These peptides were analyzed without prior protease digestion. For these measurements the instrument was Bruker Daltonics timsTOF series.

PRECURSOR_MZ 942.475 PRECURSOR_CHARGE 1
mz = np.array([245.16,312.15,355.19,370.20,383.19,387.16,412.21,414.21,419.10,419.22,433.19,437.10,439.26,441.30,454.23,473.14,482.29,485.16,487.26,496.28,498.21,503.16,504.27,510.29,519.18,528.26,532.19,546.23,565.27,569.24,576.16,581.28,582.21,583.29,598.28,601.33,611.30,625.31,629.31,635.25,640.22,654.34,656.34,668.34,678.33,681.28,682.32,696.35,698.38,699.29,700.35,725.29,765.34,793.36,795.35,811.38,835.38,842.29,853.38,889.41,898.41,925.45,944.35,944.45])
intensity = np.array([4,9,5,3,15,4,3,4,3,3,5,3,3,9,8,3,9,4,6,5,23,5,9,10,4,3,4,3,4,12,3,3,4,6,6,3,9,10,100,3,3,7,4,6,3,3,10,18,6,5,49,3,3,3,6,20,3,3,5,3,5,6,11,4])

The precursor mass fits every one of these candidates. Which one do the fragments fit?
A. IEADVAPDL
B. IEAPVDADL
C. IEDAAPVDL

Final answer: B, IEAPVDADL. Tally of matched b and y ions: 5 for A, 7 for B and 3 for C.

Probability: 99%
Ion assignments: y4 at 433.19; y6 at 629.31; y7 at 700.35; b5 at 510.29; b6 at 625.31; b7 at 696.35; b8 at 811.38; y6-H2O at 611.30; a5 at 482.29; prec-NH3 at 925.45; int APVD at 383.19; int PVDAD at 498.21